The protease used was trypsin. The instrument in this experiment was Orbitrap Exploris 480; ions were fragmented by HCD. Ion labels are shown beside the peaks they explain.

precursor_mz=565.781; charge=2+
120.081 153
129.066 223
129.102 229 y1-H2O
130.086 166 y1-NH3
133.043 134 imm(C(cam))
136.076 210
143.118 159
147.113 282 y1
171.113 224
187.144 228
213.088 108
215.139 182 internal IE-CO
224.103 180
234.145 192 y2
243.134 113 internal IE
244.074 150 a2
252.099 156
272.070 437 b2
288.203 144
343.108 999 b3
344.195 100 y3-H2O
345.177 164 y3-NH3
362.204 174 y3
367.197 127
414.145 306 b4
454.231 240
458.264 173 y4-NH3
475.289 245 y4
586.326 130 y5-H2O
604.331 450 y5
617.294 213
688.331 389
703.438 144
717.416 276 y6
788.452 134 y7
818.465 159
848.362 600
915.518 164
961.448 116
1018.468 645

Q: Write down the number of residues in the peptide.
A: A total of 10 residues.

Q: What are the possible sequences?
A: [Gln->pyro-Glu]-QC[Carbamidomethyl]AAIEIQSK
Certainty: high, 99%
Another precursor seems to contribute: IGLC[Carbamidomethyl]AYSGYK, charge 2, m/z 566.28; its peaks: 171.113 is b2, 367.197 is y3, 454.231 is y4, 617.294 is y5, 688.331 is y6, 848.362 is y7, 961.448 is y8, 1018.468 is y9